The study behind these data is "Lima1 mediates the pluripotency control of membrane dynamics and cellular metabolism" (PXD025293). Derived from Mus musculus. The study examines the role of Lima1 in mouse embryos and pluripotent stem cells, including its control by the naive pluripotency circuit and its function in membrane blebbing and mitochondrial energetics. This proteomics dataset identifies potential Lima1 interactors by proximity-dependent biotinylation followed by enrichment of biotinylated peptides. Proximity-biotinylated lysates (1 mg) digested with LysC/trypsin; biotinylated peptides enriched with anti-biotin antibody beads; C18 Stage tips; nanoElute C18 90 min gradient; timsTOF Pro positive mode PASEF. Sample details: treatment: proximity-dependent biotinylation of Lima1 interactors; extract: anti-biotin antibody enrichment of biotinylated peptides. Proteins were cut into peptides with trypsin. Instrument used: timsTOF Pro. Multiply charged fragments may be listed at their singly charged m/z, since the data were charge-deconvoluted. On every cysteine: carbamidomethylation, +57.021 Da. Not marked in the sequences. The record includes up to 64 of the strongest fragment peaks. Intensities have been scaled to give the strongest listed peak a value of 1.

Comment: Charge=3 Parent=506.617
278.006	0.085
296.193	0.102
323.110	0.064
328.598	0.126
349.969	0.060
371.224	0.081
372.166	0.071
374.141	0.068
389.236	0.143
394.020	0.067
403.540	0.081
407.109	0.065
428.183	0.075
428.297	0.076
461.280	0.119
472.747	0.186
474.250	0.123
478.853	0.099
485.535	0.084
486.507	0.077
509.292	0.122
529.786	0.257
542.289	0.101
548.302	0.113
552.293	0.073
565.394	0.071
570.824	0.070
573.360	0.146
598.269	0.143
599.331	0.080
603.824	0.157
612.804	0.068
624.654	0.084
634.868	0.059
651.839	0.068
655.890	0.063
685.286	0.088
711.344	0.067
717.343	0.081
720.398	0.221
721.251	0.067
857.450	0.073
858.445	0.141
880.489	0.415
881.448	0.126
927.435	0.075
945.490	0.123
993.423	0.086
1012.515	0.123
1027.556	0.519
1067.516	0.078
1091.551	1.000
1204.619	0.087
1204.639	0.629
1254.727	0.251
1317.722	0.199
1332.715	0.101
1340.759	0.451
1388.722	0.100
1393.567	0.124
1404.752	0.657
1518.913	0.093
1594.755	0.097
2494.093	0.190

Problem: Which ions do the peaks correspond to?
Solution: 389.236 = y3, 573.360 = y5, 720.398 = y6, 857.450 = y7, 472.747 = y8^2, 1091.551 = y9, 1204.639 = y10, 1317.722 = y11, 1404.752 = y12, 945.490 = b8, 529.786 = b9^2, 371.224 = y3-H2O, 880.489 = y8-CH4SO, 1027.556 = y9-CH4SO, 1340.759 = y12-CH4SO, 296.193 = b3-H2O, 372.166 = int FSH

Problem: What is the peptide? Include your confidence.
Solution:
1) LSLIFSHM[Oxidation]LAELK	probable, 85%
2) LSLIFSHM[Oxidation]LAEIK	unlikely, 10%
These differ only by I and L, which have the same mass.